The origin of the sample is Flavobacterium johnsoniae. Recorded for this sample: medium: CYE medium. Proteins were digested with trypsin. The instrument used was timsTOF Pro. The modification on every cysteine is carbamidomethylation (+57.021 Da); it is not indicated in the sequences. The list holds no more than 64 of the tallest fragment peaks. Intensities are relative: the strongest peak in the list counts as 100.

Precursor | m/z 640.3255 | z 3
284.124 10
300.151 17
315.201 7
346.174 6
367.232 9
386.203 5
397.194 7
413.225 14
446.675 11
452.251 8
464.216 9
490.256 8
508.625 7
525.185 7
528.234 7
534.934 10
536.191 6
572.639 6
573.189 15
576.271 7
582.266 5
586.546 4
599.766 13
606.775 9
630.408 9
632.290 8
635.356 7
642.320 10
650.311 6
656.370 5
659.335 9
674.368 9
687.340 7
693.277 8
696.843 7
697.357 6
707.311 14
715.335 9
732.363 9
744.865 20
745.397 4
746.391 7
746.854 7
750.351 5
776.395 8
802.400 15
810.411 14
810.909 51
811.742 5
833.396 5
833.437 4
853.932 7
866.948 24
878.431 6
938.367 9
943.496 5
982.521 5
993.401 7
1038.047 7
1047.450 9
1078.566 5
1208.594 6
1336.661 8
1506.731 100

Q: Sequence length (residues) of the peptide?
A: Residue count: 17.

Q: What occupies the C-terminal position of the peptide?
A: Lysine (K).

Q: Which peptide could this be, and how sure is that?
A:
#1 GELINGQEVFSADHFKK (prob. 0.99)

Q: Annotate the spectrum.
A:
- b3+, 300.151
- y8++, 490.256
- y11-H2O++, 659.335
- y5+, 674.368
- y12++, 696.843
- y13-H2O++, 744.865
- y6+, 745.397
- y14++, 810.411
- y15++, 866.948
- b16-NH3++, 878.431
- y9+, 1078.566
- y13+, 1506.731

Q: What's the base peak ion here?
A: For m/z 1506.731, the assignment is y13+: the last 13 residues (NGQEVFSADHFKK), charge 1+.

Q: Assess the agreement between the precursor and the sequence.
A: The calculated value is m/z 640.3268, and the resulting error is -2.0 ppm.

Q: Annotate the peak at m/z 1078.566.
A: m/z 1078.566 is labelled y9+, which refers to the last 9 residues (VFSADHFKK), charge 1+.

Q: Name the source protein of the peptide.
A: Peptidase M1 membrane alanine aminopeptidase domain-containing protein (SAMN05444388_104142, A0A1M5MDU4), residues 267 to 283.